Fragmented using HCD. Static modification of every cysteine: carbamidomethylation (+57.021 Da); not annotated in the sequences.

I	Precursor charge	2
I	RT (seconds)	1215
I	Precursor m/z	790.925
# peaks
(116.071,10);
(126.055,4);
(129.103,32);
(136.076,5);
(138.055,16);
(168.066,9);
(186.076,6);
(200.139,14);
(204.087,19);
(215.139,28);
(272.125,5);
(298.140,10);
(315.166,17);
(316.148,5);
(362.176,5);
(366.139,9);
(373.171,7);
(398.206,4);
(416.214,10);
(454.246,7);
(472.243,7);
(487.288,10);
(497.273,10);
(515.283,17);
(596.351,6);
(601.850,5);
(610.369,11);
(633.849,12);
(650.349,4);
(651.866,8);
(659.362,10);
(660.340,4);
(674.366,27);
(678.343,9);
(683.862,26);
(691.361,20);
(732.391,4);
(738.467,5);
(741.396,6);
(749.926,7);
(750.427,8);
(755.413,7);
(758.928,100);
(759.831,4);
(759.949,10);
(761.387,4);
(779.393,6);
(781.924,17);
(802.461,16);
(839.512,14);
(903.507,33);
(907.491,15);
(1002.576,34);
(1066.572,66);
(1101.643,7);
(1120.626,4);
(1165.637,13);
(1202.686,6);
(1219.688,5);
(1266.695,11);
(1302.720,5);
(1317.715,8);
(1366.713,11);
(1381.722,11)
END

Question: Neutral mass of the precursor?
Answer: Result 1579.835 Da; calc: (m/z − 1.00728) × 2.

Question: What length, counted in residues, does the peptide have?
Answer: 14 residues long.

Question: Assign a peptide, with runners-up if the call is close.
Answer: AKDTVYTKGRVM[+15.9949]PV
Probability: 99%

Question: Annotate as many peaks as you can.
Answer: 136.076 = Imm-Y; 200.139 = b2; 215.139 = y2; 298.140 = b3-17; 315.166 = b3; 316.148 = internal DTV; 362.176 = y3; 398.206 = b4-18; 416.214 = b4; 454.246 = b8(2+); 487.288 = a5; 497.273 = b5-18; 515.283 = b5; 601.850 = y11-64(2+); 610.369 = y6-64; 633.849 = y11(2+); 650.349 = a6; 659.362 = y12-64(2+); 660.340 = b6-18; 674.366 = y6; 678.343 = b6; 683.862 = b12(2+); 691.361 = y12(2+); 732.391 = b13(2+); 738.467 = y7-64; 755.413 = y13(2+); 758.928 = parent-64(2+); 761.387 = b7-18; 779.393 = b7; 781.924 = parent-18(2+); 802.461 = y7; 839.512 = y8-64; 903.507 = y8; 907.491 = b8; 1002.576 = y9-64; 1066.572 = y9; 1101.643 = y10-64; 1165.637 = y10; 1202.686 = y11-64; 1219.688 = b11; 1266.695 = y11; 1302.720 = b12-64; 1317.715 = y12-64; 1366.713 = b12; 1381.722 = y12

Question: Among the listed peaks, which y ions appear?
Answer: y2, y3, y6, y7, y8, y9, y10, y11, y12 and y13.

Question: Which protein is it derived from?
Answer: Beta-casein (CSN2, P05814), residues 104 to 117.

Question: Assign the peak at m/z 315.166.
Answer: At m/z 315.166: b3, corresponding to the first 3 residues (AKD), charge 1+.

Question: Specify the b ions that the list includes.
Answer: b2, b3, b4, b5, b6, b7, b8, b11, b12 and b13.